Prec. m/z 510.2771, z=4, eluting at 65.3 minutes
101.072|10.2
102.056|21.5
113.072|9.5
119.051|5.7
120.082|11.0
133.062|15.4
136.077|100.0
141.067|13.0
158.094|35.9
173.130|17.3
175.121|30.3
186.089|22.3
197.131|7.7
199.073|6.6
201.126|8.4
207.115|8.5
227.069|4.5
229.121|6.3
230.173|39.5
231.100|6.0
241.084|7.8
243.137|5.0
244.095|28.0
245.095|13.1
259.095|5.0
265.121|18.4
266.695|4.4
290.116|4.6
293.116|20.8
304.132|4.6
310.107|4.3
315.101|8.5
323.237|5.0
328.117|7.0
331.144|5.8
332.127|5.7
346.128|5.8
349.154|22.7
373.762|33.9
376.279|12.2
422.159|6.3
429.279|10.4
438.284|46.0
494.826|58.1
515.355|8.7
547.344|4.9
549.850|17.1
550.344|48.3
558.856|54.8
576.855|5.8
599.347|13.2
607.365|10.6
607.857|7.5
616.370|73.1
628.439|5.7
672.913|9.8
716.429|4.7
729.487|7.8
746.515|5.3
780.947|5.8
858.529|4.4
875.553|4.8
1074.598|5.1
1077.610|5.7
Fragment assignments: 175.121: y1; 266.695: y2++; 323.237: y3++; 746.515: y4; 373.762: y4++; 875.553: y5; 438.284: y5++; 494.826: y6++; 558.856: y7++; 616.370: y8++; 672.913: y9++; 716.429: y10++; 780.947: y11++; 186.089: b2; 349.154: b3; 515.355: y2-NH3; 628.439: y3-NH3; 729.487: y4-NH3; 858.529: y5-NH3; 429.279: y5-H2O++; 549.850: y7-H2O++; 550.344: y7-NH3++; 607.365: y8-H2O++; 607.857: y8-NH3++; 331.144: b3-H2O; 332.127: b3-NH3; 158.094: a2; 173.130: internal SL-CO; 201.126: internal SL; 229.121: internal LD; 231.100: internal ET; 241.084: internal EE-H2O; 243.137: internal LE; 244.095: internal DQ; 259.095: internal EE; 265.121: internal YE-CO; 293.116: internal YE; 328.117: internal EES-H2O; 346.128: internal EES; 422.159: internal YEE; 101.072: Q immonium; 102.056: E immonium; 136.077: Y immonium; 230.173: whole tag
Candidate sequences:
- NAYEESLDQLETLK[+229.1629]R | 99%
Mass error: +10.4 ppm; Share of listed intensity explained: 84%; Bond coverage: 13 of 14; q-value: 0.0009; Observed mass: 2037.079 Da; Order not shown by the fragments: N1-A2

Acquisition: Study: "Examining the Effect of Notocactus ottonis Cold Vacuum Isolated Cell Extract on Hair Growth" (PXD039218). Sample conditions: organism: Mus musculus; material: skin; treatment: vehicle (propylene glycol, ethanol, water); time: 1 week; fraction: 4. The enzyme used for digestion was trypsin. Spectra were recorded on Q Exactive using HCD fragmentation.